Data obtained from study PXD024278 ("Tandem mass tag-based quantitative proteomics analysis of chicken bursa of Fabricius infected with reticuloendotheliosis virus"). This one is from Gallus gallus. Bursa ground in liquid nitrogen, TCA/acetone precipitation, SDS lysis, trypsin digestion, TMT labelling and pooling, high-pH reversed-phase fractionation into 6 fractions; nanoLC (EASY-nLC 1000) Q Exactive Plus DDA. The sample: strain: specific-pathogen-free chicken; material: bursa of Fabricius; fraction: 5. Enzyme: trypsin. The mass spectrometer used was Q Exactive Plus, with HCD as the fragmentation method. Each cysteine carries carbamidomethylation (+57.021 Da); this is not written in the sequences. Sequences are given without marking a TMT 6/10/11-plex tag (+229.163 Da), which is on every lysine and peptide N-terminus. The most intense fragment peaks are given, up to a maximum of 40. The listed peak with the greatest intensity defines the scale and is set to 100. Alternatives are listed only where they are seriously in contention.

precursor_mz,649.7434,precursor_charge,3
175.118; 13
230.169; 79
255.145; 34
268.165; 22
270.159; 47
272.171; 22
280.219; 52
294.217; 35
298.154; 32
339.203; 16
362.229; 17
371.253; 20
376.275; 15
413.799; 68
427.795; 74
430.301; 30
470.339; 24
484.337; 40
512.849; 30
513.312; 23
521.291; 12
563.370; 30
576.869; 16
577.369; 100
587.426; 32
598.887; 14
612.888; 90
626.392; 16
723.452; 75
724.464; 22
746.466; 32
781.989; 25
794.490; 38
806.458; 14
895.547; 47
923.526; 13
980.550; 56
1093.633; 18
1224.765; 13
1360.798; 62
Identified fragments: 175.118 = y1; 272.171 = y2; 513.312 = y5; 626.392 = y6; 723.452 = y7; 362.229 = y7^2; 794.490 = y8; 923.526 = y9; 980.550 = y10; 1093.633 = y11; 1360.798 = y14; 587.426 = b1; 294.217 = b1^2; 371.253 = b3^2; 427.795 = b4^2; 484.337 = b5^2; 512.849 = b6^2; 577.369 = b7^2; 1224.765 = b8; 612.888 = b8^2; 746.466 = b11^2; 781.989 = b12^2; 255.145 = y2-NH3; 268.165 = internal PGL; 339.203 = internal APLG; 230.169 = intact tag
Rank 1: KPGLLGEAPLGALPR, very high
Mods: only the fixed ones
Precursor mass error: +0.1 ppm
Explained intensity: 70%
Bond coverage: 13 of 14
Organism: Gallus gallus
Measured neutral mass: 1946.208 Da
Order not shown by the fragments: P2-G3